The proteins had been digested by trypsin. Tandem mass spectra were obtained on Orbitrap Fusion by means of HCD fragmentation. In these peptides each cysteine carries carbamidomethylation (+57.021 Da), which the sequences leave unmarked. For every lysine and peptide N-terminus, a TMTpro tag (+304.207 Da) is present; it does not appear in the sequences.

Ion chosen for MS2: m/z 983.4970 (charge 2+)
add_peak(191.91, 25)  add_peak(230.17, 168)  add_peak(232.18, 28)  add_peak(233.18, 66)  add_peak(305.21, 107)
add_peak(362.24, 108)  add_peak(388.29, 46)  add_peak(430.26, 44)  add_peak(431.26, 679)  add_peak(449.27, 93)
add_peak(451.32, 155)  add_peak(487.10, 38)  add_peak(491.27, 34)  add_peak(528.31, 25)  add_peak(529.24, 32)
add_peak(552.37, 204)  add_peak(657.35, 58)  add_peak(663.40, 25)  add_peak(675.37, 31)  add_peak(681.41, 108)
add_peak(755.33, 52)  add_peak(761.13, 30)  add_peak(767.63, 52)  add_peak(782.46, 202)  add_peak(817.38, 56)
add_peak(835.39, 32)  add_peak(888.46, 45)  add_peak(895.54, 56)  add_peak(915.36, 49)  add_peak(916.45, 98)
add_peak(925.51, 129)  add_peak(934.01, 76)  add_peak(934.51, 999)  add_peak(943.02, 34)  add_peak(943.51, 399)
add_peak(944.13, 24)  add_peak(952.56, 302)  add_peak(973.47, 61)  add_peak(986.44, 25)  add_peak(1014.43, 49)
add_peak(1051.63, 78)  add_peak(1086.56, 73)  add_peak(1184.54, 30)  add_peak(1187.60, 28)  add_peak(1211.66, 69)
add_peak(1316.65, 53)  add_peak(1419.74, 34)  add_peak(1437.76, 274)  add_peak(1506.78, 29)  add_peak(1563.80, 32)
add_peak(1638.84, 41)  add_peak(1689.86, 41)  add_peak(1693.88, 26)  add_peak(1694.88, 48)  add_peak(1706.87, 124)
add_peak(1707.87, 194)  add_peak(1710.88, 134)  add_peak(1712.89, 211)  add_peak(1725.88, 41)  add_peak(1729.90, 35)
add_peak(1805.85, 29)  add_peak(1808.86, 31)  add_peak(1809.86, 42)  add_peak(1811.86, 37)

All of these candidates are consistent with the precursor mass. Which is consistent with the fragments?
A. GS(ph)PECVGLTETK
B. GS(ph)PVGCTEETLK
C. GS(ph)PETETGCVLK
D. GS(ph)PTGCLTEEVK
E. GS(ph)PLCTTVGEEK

GS(ph)PECVGLTETK, choice A.

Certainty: secure
Annotation:
305.21  intact tag
362.24  b1
431.26  b2-H3PO4
451.32  y1
528.31  b3-H3PO4
529.24  b2
552.37  y2
657.35  b4-H3PO4
663.40  y3-H2O
681.41  y3
755.33  b4
782.46  y4
817.38  b5-H3PO4
895.54  y5
915.36  b5
916.45  b6-H3PO4
934.51  p-H3PO4^2
952.56  y6
973.47  b7-H3PO4
986.44  a6
1014.43  b6
1051.63  y7
1086.56  b8-H3PO4
1184.54  b8
1187.60  b9-H3PO4
1211.66  y8
1316.65  b10-H3PO4
1419.74  y10-H2O
1437.76  y10
1506.78  y11-H3PO4